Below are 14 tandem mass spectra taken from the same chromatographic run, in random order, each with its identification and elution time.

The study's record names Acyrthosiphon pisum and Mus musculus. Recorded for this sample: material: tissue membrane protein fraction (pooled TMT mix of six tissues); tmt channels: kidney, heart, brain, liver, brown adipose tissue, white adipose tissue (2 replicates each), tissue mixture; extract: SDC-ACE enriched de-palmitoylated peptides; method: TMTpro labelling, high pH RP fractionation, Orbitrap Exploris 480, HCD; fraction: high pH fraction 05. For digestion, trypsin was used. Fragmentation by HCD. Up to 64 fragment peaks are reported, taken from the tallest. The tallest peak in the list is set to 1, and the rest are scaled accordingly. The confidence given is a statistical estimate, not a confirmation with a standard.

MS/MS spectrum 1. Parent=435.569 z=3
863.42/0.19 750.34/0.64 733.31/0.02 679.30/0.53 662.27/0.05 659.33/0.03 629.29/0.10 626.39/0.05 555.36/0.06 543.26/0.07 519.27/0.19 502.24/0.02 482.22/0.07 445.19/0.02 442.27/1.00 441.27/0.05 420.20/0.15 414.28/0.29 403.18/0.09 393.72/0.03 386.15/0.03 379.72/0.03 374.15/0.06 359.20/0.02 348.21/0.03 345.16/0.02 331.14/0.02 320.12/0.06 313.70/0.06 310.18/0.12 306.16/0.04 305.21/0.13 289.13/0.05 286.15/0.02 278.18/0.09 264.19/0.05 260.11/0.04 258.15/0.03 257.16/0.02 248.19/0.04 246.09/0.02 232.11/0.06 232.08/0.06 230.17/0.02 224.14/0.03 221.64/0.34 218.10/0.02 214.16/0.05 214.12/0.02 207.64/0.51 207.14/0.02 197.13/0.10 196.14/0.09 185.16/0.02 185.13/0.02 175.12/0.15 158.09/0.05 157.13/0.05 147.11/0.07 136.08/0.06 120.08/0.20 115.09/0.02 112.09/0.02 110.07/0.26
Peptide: (+304.21)-HLAC(+57.02)VNMR (confidence 99%)
Fragment matches: {"y1": 175.12, "y2": 306.16, "y3": 420.20, "y4": 519.27, "y5": 679.30, "y6": 750.34, "y7": 863.42, "b1": 442.27, "b1²⁺": 221.64, "b2": 555.36, "b2²⁺": 278.18, "b3": 626.39, "b3²⁺": 313.70, "b4²⁺": 393.72, "y1-NH3": 158.09, "y2-NH3": 289.13, "y3-NH3": 403.18, "y4-NH3": 502.24, "y5-NH3": 662.27, "y6-NH3": 733.31, "a1": 414.28, "internal LA-CO": 157.13, "internal LA": 185.13, "internal VN": 214.12, "internal NM-CO": 218.10, "internal AC(+57.02)": 232.08, "internal C(+57.02)V-CO": 232.11, "internal NM": 246.09, "internal C(+57.02)V": 260.11, "internal AC(+57.02)V": 331.14, "internal LAC(+57.02)": 345.16, "internal C(+57.02)VN": 374.15, "internal AC(+57.02)VN": 445.19, "imm. H": 110.07, "imm. R-NH3": 112.09, "tag ion": 305.21}
tR = 45.4 min

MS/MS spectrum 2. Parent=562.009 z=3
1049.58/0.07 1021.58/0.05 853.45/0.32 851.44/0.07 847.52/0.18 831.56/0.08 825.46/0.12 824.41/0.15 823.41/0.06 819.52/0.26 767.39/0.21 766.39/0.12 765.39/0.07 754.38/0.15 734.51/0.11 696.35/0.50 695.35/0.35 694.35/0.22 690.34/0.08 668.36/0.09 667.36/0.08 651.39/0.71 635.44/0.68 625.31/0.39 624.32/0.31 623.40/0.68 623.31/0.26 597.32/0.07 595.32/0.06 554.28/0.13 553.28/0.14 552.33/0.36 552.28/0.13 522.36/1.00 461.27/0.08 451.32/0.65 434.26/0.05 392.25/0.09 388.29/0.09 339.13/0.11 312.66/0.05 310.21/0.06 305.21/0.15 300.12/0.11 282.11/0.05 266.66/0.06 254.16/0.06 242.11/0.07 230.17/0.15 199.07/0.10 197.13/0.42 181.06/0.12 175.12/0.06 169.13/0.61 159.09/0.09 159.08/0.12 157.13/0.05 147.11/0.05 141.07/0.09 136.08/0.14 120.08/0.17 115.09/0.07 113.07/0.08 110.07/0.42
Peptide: SDPRQLGVPVIAK(+304.21) (confidence 99%)
Fragment matches: {"y1": 451.32, "y2": 522.36, "y3": 635.44, "y4": 734.51, "y5": 831.56, "b3": 300.12, "b7": 754.38, "b8": 853.45, "b10": 1049.58, "b3-H2O": 282.11, "a8": 825.46, "a10": 1021.58, "internal PVI": 310.21, "internal PRQLG": 552.33, "internal PRQLGV": 651.39, "tag ion": 305.21}
tR = 65.5 min

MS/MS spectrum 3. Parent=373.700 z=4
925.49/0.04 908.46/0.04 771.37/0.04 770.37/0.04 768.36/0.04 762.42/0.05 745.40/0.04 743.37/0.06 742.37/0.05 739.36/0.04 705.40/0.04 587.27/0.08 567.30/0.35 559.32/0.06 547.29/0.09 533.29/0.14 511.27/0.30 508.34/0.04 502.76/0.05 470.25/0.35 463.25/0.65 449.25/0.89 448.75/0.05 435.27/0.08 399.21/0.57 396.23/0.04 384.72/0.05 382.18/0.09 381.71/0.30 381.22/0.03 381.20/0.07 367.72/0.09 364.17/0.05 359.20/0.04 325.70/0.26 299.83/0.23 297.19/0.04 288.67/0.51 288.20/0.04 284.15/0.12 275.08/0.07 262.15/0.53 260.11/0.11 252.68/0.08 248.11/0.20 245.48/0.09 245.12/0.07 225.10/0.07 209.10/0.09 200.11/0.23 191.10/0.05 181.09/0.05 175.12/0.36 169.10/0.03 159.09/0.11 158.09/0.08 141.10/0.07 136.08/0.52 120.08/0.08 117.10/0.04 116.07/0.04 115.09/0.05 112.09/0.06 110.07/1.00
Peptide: (+304.21)-RDWYPAHSR (confidence 99%)
Fragment matches: {"y1": 175.12, "y2": 262.15, "y3": 399.21, "y3²⁺": 200.11, "y4": 470.25, "y5": 567.30, "y5²⁺": 284.15, "b2²⁺": 288.67, "b3": 762.42, "b3²⁺": 381.71, "b4": 925.49, "b4²⁺": 463.25, "b6²⁺": 547.29, "y1-NH3": 158.09, "y2-NH3": 245.12, "y3-H2O": 381.20, "y3-NH3": 382.18, "y3-H2O²⁺": 191.10, "b2-NH3": 559.32, "b3-NH3": 745.40, "b4-NH3": 908.46, "internal PA-CO": 141.10, "internal PA": 169.10, "internal AH": 209.10, "internal HS": 225.10, "imm. H": 110.07, "imm. R-NH3": 112.09, "imm. Y": 136.08, "imm. W": 159.09}
tR = 39.6 min

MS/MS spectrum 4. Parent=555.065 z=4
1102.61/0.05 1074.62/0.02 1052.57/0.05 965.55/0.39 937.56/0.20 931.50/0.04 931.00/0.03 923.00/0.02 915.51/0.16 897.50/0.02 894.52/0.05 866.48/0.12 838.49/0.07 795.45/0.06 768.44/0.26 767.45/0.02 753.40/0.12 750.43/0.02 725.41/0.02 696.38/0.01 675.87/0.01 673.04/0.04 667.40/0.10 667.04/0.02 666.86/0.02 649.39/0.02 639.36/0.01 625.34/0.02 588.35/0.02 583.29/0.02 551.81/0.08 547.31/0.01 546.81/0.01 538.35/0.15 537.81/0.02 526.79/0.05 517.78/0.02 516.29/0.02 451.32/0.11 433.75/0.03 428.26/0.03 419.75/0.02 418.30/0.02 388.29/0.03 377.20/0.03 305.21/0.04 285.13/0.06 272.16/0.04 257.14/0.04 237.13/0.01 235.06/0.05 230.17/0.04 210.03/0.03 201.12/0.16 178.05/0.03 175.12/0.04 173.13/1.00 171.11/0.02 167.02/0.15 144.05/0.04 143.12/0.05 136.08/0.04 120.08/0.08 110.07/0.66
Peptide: SIAVTRPNNLVHFTESK(+304.21) (confidence 99%)
Fragment matches: {"y1": 451.32, "y2": 538.35, "y3": 667.40, "y4": 768.44, "y5": 915.51, "y6": 1052.57, "y6²⁺": 526.79, "y15³⁺": 673.04, "b2": 201.12, "b3": 272.16, "b13²⁺": 725.41, "y3-H2O": 649.39, "y4-H2O": 750.43, "y5-H2O": 897.50, "y6-H2O²⁺": 517.78, "a2": 173.13, "internal AV-CO": 143.12, "internal AV": 171.11, "internal VH": 237.13, "internal HF-CO": 257.14, "internal HF": 285.13, "internal AVTR": 428.26, "imm. H": 110.07, "imm. F": 120.08, "tag ion": 305.21}
tR = 60.3 min

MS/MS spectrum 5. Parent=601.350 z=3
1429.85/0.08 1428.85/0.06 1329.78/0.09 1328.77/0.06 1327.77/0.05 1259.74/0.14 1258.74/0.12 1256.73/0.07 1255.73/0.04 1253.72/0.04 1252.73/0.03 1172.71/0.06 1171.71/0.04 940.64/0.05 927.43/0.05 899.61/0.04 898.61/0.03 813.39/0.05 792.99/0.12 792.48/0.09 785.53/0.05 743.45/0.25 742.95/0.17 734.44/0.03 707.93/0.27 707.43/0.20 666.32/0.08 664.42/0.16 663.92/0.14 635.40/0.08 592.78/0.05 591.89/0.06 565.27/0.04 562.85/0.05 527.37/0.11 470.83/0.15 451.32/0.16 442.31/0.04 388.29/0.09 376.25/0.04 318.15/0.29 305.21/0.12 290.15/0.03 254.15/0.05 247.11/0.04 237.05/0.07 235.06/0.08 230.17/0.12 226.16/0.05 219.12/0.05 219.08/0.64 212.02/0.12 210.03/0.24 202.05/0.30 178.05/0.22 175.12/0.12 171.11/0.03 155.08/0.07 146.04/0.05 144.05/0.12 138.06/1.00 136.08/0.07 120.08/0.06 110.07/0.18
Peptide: AM(+15.99)VASGSELGK(+304.21)K(+304.21) (confidence 99%)
Fragment matches: {"y1": 451.32, "y2²⁺": 442.31, "y3": 940.64, "y3²⁺": 470.83, "y4²⁺": 527.37, "y5²⁺": 591.89, "y6²⁺": 635.40, "y7²⁺": 663.92, "y8²⁺": 707.43, "y9²⁺": 742.95, "y10²⁺": 792.48, "b2": 219.08, "b3": 318.15, "y9-NH3²⁺": 734.44, "b2-CH4SO": 155.08, "b3-CH4SO": 254.15, "a3": 290.15, "tag ion": 305.21, "y7²⁺+i": 664.42, "y8²⁺+i": 707.93, "y9²⁺+i": 743.45, "y10²⁺+i": 792.99}
tR = 46.6 min

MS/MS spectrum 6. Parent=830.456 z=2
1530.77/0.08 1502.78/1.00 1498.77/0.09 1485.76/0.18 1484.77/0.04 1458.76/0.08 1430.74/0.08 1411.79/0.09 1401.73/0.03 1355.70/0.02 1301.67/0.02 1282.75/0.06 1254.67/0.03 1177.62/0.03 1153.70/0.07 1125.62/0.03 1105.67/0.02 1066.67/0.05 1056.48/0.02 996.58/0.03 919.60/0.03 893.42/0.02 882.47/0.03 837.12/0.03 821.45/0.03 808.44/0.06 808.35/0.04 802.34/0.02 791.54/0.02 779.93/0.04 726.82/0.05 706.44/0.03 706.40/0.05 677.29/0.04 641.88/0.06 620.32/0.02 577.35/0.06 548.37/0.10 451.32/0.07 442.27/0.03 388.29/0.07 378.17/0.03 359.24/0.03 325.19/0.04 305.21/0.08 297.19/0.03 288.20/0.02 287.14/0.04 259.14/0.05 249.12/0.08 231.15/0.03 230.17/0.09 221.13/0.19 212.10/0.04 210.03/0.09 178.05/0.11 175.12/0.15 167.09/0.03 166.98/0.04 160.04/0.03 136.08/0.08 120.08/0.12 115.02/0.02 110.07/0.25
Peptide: TFEESFQK(+304.21)ALR (confidence 99%)
Fragment matches: {"y1": 175.12, "y2": 288.20, "y3": 359.24, "y4": 791.54, "y5": 919.60, "y6": 1066.67, "y7": 1153.70, "y7²⁺": 577.35, "y8": 1282.75, "y8²⁺": 641.88, "y9": 1411.79, "y9²⁺": 706.40, "y10²⁺": 779.93, "b2": 249.12, "b3": 378.17, "b8": 1301.67, "a2": 221.13, "prec-H2O²⁺": 821.45, "imm. F": 120.08, "tag ion": 305.21}
tR = 62.4 min

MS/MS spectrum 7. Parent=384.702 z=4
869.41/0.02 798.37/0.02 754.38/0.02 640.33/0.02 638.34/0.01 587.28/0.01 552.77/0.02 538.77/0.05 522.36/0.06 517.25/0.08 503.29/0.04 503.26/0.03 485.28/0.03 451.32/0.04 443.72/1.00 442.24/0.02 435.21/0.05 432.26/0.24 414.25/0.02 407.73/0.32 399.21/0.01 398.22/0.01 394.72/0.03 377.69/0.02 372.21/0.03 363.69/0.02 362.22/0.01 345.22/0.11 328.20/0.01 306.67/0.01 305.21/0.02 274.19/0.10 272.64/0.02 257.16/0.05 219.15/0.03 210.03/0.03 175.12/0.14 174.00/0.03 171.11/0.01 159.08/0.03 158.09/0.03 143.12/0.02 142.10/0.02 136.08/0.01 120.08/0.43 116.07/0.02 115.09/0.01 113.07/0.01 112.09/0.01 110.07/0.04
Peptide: AC(+57.02)RRLNDFASAVR (confidence 99%)
Fragment matches: {"y1": 175.12, "y2": 274.19, "y3": 345.22, "y4": 432.26, "y5": 503.29, "b4²⁺": 272.64, "b7²⁺": 443.72, "b8²⁺": 517.25, "b9²⁺": 552.77, "y1-NH3": 158.09, "y2-NH3": 257.16, "y3-NH3": 328.20, "y4-H2O": 414.25, "y5-H2O": 485.28, "b5-NH3": 640.33, "b6-NH3": 754.38, "b6-NH3²⁺": 377.69, "b7-NH3": 869.41, "b7-NH3²⁺": 435.21, "b10-H2O²⁺": 587.28, "internal AV-CO": 143.12, "internal AS": 159.08, "internal AV": 171.11, "imm. R-NH3": 112.09, "imm. F": 120.08}
tR = 41.3 min

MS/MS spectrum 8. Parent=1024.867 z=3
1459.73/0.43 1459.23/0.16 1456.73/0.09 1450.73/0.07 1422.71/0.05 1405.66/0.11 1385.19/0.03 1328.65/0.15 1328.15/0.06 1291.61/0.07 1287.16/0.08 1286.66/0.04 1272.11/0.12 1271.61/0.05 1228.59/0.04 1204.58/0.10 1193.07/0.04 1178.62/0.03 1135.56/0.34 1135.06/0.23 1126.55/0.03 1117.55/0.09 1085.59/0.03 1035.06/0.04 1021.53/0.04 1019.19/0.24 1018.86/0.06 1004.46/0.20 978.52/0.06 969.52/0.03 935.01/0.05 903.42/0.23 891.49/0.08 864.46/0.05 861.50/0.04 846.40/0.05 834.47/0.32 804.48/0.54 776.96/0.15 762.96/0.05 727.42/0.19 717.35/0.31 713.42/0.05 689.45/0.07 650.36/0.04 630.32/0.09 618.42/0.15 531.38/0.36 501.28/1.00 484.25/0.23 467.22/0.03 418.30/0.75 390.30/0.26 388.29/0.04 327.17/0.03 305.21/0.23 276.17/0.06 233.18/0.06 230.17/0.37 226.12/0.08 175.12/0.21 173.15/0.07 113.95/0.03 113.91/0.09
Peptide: (+304.21)-IISAN(+0.98)GC(+57.02)K(+304.21)VDNSSLTGESEPQTR (confidence 99%)
Fragment matches: {"y1": 175.12, "y2": 276.17, "y4": 501.28, "y5": 630.32, "y6": 717.35, "y7": 846.40, "y8": 903.42, "y9": 1004.46, "y10": 1117.55, "y11": 1204.58, "y12": 1291.61, "y13": 1405.66, "y18²⁺": 1135.06, "y21²⁺": 1271.61, "y22²⁺": 1328.15, "b1": 418.30, "b2": 531.38, "b3": 618.42, "b4": 689.45, "b5": 804.48, "b6": 861.50, "b7": 1021.53, "b8²⁺": 727.42, "b9²⁺": 776.96, "b10²⁺": 834.47, "b11²⁺": 891.49, "b12²⁺": 935.01, "b13²⁺": 978.52, "b14²⁺": 1035.06, "b15²⁺": 1085.59, "b17²⁺": 1178.62, "b19²⁺": 1286.66, "y4-NH3": 484.25, "y18-NH3²⁺": 1126.55, "b13-H2O²⁺": 969.52, "a1": 390.30, "prec-H2O³⁺": 1018.86, "prec-NH3³⁺": 1019.19, "internal PQ": 226.12, "internal PQT": 327.17, "internal GC(+57.02)K(+304.21)": 650.36, "tag ion": 305.21, "y18²⁺+i": 1135.56, "y21²⁺+i": 1272.11, "b19²⁺+i": 1287.16, "y22²⁺+i": 1328.65}
tR = 63.2 min

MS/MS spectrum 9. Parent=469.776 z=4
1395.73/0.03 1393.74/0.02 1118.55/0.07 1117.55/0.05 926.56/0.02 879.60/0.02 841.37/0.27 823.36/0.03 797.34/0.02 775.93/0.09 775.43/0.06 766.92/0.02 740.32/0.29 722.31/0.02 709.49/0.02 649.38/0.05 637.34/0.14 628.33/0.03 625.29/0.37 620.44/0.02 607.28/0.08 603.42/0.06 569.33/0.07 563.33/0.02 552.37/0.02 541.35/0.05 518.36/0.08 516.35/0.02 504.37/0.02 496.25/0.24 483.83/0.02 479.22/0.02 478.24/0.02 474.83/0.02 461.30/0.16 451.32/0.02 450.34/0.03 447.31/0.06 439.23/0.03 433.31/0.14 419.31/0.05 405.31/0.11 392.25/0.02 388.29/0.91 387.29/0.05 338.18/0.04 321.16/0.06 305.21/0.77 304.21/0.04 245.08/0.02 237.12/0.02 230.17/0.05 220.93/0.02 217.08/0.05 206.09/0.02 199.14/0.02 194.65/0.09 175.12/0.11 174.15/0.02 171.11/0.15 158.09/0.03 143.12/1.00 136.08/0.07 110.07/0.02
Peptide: GIK(+304.21)K(+304.21)TDEGTYR (confidence 99%)
Fragment matches: {"y1": 175.12, "y2": 338.18, "y3": 439.23, "y4": 496.25, "y5": 625.29, "y6": 740.32, "y7": 841.37, "y8²⁺": 637.34, "y9³⁺": 569.33, "b2": 171.11, "b3": 603.42, "b4²⁺": 518.36, "y1-NH3": 158.09, "y2-NH3": 321.16, "y4-H2O": 478.24, "y4-NH3": 479.22, "y5-H2O": 607.28, "y6-H2O": 722.31, "y7-H2O": 823.36, "y8-H2O²⁺": 628.33, "a2": 143.12, "internal TD": 217.08, "internal DE": 245.08, "internal K(+304.21)TD": 649.38, "imm. Y": 136.08, "tag ion": 305.21}
tR = 38.4 min

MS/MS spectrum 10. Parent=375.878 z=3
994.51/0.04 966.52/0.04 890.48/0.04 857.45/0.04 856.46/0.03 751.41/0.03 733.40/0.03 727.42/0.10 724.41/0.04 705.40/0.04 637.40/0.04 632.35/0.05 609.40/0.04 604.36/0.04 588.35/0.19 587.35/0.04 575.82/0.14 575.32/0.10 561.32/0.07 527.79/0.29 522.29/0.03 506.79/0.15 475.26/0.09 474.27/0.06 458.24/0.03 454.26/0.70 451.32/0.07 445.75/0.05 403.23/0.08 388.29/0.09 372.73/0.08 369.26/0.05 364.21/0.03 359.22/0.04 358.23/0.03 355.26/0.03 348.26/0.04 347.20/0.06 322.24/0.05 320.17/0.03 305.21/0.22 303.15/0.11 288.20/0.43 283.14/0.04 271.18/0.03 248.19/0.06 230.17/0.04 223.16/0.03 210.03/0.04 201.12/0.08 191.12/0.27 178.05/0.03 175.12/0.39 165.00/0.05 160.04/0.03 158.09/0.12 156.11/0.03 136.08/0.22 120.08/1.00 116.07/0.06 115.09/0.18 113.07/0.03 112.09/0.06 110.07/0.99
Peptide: AFYRIQATR (confidence 99%)
Fragment matches: {"y1": 175.12, "y3": 347.20, "y4": 475.26, "y5": 588.35, "y6²⁺": 372.73, "y7²⁺": 454.26, "y8²⁺": 527.79, "y1-NH3": 158.09, "y4-NH3": 458.24, "y6-NH3": 727.42, "y6-NH3²⁺": 364.21, "y7-NH3": 890.48, "y7-NH3²⁺": 445.75, "a2": 191.12, "internal YR": 320.17, "imm. R-NH3": 112.09, "imm. F": 120.08, "imm. Y": 136.08}
tR = 40.5 min

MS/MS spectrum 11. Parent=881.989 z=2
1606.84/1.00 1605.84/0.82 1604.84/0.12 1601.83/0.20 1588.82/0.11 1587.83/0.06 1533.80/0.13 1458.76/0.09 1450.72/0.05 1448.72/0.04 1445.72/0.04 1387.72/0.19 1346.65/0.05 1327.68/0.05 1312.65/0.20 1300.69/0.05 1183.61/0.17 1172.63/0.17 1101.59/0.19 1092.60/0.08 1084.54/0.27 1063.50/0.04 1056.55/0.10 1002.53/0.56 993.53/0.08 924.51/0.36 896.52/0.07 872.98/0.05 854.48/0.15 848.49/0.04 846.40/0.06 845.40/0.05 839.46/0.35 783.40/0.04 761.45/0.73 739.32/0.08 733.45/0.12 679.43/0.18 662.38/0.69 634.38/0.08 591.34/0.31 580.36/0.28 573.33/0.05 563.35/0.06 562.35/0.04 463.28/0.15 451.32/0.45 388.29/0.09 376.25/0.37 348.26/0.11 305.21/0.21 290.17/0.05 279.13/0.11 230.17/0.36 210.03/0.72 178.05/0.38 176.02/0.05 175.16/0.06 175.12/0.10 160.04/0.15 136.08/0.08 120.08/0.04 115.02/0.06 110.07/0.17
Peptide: (+304.21)-ASQAVYC(+57.02)VEK(+304.21) (confidence 99%)
Fragment matches: {"y1": 451.32, "y2": 580.36, "y3": 679.43, "y4": 839.46, "y5": 1002.53, "y6": 1101.59, "y7": 1172.63, "y8": 1300.69, "y9": 1387.72, "b1": 376.25, "b2": 463.28, "b3": 591.34, "b4": 662.38, "b5": 761.45, "b6": 924.51, "b7": 1084.54, "b8": 1183.61, "b9": 1312.65, "y2-H2O": 562.35, "b3-H2O": 573.33, "a1": 348.26, "a3": 563.35, "a4": 634.38, "a5": 733.45, "a6": 896.52, "a7": 1056.55, "prec-H2O²⁺": 872.98, "imm. Y": 136.08, "tag ion": 305.21}
tR = 59.1 min

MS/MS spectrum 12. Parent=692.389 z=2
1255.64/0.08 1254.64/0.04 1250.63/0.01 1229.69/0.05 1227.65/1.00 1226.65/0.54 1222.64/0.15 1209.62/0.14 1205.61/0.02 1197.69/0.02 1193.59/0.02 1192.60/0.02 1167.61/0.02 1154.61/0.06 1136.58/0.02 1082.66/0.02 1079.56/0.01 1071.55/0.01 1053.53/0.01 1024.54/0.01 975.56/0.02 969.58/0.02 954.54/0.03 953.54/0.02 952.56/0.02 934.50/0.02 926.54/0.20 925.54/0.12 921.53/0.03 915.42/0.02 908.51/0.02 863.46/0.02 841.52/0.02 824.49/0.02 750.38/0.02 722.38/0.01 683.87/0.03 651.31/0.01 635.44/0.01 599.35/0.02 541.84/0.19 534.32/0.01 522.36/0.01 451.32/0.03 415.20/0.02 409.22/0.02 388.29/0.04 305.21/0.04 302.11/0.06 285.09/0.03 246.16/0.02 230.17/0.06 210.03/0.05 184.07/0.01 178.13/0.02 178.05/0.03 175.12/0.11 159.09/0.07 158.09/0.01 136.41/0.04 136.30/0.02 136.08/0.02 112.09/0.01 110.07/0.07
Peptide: WDIQK(+304.21)YAR (confidence 99%)
Fragment matches: {"y1": 175.12, "y2": 246.16, "y3": 409.22, "y4": 841.52, "y5": 969.58, "y6": 1082.66, "y6²⁺": 541.84, "y7": 1197.69, "y7²⁺": 599.35, "b2": 302.11, "b3": 415.20, "b5": 975.56, "y1-NH3": 158.09, "y4-NH3": 824.49, "y5-NH3": 952.56, "prec-NH3²⁺": 683.87, "imm. R-NH3": 112.09, "imm. Y": 136.08, "imm. W": 159.09, "tag ion": 305.21}
tR = 57.4 min

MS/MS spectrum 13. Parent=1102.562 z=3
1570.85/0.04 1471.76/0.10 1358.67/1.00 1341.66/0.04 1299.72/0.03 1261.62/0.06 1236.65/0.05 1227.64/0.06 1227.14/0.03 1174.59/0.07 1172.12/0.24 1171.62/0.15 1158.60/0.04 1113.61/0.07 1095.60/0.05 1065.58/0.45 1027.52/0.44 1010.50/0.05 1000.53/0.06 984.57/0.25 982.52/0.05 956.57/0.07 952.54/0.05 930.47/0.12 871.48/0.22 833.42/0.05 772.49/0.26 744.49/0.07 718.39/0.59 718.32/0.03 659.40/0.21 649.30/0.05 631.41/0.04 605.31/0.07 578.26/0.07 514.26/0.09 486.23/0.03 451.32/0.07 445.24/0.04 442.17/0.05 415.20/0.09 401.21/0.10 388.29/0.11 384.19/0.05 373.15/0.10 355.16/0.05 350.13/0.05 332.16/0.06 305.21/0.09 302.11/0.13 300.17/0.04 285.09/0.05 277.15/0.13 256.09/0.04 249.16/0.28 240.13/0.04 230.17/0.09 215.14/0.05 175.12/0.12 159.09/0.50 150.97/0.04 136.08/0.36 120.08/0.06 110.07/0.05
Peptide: YLWDASVEPDPEK(+304.21)IPSFPPDLGFPER (confidence 99%)
Fragment matches: {"y1": 175.12, "y3": 401.21, "y5": 605.31, "y6": 718.39, "y7": 833.42, "y8": 930.47, "y9": 1027.52, "y9²⁺": 514.26, "y10": 1174.59, "y11": 1261.62, "y12": 1358.67, "y13": 1471.76, "y14²⁺": 952.54, "y16²⁺": 1065.58, "y18²⁺": 1171.62, "b2": 277.15, "b4": 578.26, "b5": 649.30, "y3-NH3": 384.19, "y9-NH3": 1010.50, "y12-NH3": 1341.66, "y19-H2O²⁺": 1227.14, "y19-NH3²⁺": 1227.64, "b6-H2O": 718.32, "a2": 249.16, "internal LW": 300.17, "internal WD": 302.11, "internal PSF": 332.16, "internal WDA": 373.15, "internal LWD": 415.20, "internal IPSF": 445.24, "internal LWDA": 486.23, "internal PEK(+304.21)": 659.40, "internal PEK(+304.21)I": 772.49, "internal PDPEK(+304.21)": 871.48, "internal PEK(+304.21)IPS": 956.57, "internal PDPEK(+304.21)I": 984.57, "imm. F": 120.08, "imm. Y": 136.08, "imm. W": 159.09, "tag ion": 305.21, "y18²⁺+i": 1172.12}
tR = 89.2 min

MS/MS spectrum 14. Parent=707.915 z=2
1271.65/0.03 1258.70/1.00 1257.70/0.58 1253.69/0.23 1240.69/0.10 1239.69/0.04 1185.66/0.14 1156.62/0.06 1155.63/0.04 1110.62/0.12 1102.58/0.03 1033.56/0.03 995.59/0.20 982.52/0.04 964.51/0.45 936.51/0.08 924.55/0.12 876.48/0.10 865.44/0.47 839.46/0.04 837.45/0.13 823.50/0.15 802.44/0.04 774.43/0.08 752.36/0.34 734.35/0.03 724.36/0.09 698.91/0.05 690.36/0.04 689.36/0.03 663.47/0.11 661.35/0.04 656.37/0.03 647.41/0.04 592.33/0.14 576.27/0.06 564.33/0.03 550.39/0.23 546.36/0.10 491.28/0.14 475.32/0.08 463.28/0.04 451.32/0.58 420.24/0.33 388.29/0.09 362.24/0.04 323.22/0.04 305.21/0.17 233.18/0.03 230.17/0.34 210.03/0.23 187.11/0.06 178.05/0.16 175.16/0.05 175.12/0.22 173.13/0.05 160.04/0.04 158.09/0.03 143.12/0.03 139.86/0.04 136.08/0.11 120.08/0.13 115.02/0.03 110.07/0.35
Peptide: (+304.21)-DATC(+57.02)LVK(+304.21) (confidence 99%)
Fragment matches: {"y1": 451.32, "y2": 550.39, "y3": 663.47, "y4": 823.50, "y5": 924.55, "y6": 995.59, "b1": 420.24, "b2": 491.28, "b3": 592.33, "b4": 752.36, "b5": 865.44, "b6": 964.51, "b4-H2O": 734.35, "a2": 463.28, "a3": 564.33, "a4": 724.36, "a5": 837.45, "a6": 936.51, "prec-H2O²⁺": 698.91, "tag ion": 305.21}
tR = 58.9 min